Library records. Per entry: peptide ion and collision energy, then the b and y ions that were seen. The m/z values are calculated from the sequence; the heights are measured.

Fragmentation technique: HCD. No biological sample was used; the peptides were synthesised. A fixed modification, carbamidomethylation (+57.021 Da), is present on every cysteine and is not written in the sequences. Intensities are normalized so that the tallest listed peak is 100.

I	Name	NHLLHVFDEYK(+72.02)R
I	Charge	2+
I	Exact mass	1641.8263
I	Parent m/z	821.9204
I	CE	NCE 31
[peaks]
175.119[70.6] <y1>
252.109[86.6] <b2>
365.193[100.0] <b3>
375.235[4.7] <y2>
478.277[28.8] <b4>
514.756[2.3] <y7++>
538.298[10.8] <y3>
553.275[2.0] <b9++>
583.285[18.6] <y8++>
615.336[25.9] <b5>
667.341[28.7] <y4>
764.899[22.1] <y11++>
782.368[13.2] <y5>
929.436[25.1] <y6>
1028.505[19.3] <y7>
1165.564[41.6] <y8>
1278.648[38.2] <y9>
1391.732[16.3] <y10>
1468.722[3.4] <b11>
1528.791[1.8] <y11>

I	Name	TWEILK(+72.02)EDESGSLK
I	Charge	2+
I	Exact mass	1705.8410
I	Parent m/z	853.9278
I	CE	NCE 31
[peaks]
147.113[65.8] <y1>
260.197[7.1] <y2>
288.134[81.4] <b2>
347.229[9.6] <y3>
404.250[1.0] <y4>
417.177[100.0] <b3>
432.701[2.0] <y8++>
491.282[14.1] <y5>
530.261[19.0] <b4>
620.325[28.9] <y6>
643.345[2.1] <b5>
710.364[2.4] <y12++>
735.352[23.8] <y7>
864.395[42.1] <y8>
972.504[5.1] <b7>
1064.511[27.0] <y9>
1177.595[56.4] <y10>
1290.679[7.6] <y11>
1360.627[1.0] <b11>
1419.721[15.7] <y12>

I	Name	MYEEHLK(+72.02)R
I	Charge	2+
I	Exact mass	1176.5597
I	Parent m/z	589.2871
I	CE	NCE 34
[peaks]
175.119[21.2] <y1>
295.111[26.5] <b2>
313.193[19.5] <y4++>
375.235[24.9] <y2>
377.714[7.1] <y5++>
424.154[12.7] <b3>
442.235[15.1] <y6++>
488.319[35.6] <y3>
523.767[39.7] <y7++>
553.196[1.7] <b4>
625.378[54.4] <y4>
690.255[7.0] <b5>
754.421[54.5] <y5>
803.339[4.1] <b6>
883.463[100.0] <y6>
1003.455[1.9] <b7>
1046.526[44.7] <y7>

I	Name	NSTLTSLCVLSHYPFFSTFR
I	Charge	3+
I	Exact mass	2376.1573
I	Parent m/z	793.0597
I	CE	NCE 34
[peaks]
175.119[100.0] <y1>
202.082[27.9] <b2>
303.130[12.7] <b3>
701.351[20.8] <y11++>
901.457[98.4] <y7>
981.483[36.4] <y16++>
1064.520[45.6] <y8>
1201.579[32.3] <y9>
1288.611[35.6] <y10>
1401.695[34.4] <y11>

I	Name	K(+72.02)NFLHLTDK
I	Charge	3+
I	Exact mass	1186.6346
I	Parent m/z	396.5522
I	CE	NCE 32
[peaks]
147.113[100.0] <y1>
262.140[70.1] <y2>
307.169[64.2] <y5++>
315.166[68.3] <b2>
356.692[25.0] <b5++>
363.187[52.8] <y3>
363.711[27.8] <y6++>
413.235[6.5] <b6++>
437.245[74.6] <y7++>
462.235[89.4] <b3>
463.758[10.2] <b7++>
476.271[94.4] <y4>
494.267[60.2] <y8++>
521.272[9.6] <b8++>
575.319[21.5] <b4>
613.330[86.2] <y5>
712.378[13.1] <b5>
726.414[55.8] <y6>
873.483[4.7] <y7>
1041.536[0.5] <b8>

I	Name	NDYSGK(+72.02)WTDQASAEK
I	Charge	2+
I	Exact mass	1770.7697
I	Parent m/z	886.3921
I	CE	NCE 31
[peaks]
147.113[26.3] <y1>
230.077[100.0] <b2>
276.155[12.4] <y2>
347.193[22.6] <y3>
393.140[67.6] <b3>
434.225[37.6] <y4>
462.198[1.5] <b7++>
480.173[17.1] <b4>
505.262[21.1] <y5>
537.194[1.5] <b5>
633.320[14.0] <y6>
634.265[2.7] <b10++>
690.326[1.2] <y12++>
737.310[8.2] <b6>
748.347[32.1] <y7>
748.818[1.4] <b13++>
849.395[50.8] <y8>
1035.474[97.6] <y9>
1139.464[3.5] <b9>
1235.590[18.2] <y10>
1292.612[51.6] <y11>
1379.644[44.5] <y12>
1542.707[2.6] <y13>

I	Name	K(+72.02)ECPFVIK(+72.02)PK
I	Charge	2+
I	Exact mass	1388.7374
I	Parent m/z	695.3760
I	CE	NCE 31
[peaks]
147.113[26.9] <y1>
244.166[84.7] <y2>
328.721[1.9] <y5++>
330.166[74.6] <b2>
444.282[47.9] <y3>
450.781[1.8] <y7++>
557.366[30.6] <y4>
587.249[3.0] <b4>
656.434[16.8] <y5>
734.318[60.7] <b5>
803.503[20.8] <y6>
833.386[3.8] <b6>
900.555[100.0] <y7>
946.470[3.6] <b7>

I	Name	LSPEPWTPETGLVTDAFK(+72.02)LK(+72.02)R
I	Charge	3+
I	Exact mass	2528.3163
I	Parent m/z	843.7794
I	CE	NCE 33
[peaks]
175.119[40.8] <y1>
201.123[11.1] <b2>
298.176[2.6] <b3>
344.721[3.5] <y4++>
375.235[31.1] <y2>
418.255[7.2] <y5++>
427.219[6.4] <b4>
453.774[1.7] <y6++>
488.319[45.6] <y3>
524.271[1.5] <b5>
561.811[1.3] <y8++>
611.346[1.1] <y9++>
688.435[48.7] <y4>
710.351[4.1] <b6>
811.398[17.2] <b7>
835.504[61.0] <y5>
859.970[4.3] <y14++>
906.541[54.4] <y6>
908.451[0.7] <b8>
910.494[0.8] <y15++>
1003.533[1.3] <y16++>
1021.568[52.4] <y7>
1037.494[2.0] <b9>
1122.615[100.0] <y8>
1195.563[16.8] <b11>
1208.623[1.1] <y20++>
1221.684[29.2] <y9>
1308.647[9.9] <b12>
1334.768[3.2] <y10>
1391.789[6.1] <y11>
1407.715[2.3] <b13>
1492.837[5.7] <y12>
1621.880[1.6] <y13>
1718.932[5.4] <y14>

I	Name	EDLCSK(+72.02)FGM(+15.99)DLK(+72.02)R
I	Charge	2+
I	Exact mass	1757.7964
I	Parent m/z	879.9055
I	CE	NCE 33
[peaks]
175.119[94.6] <y1>
245.077[73.1] <b2>
358.161[10.6] <b3>
375.235[31.7] <y2>
488.319[41.1] <y3>
603.346[21.3] <y4>
807.403[100.0] <y6>
954.471[99.9] <y7>
1154.587[26.3] <y8>
1241.620[59.0] <y9>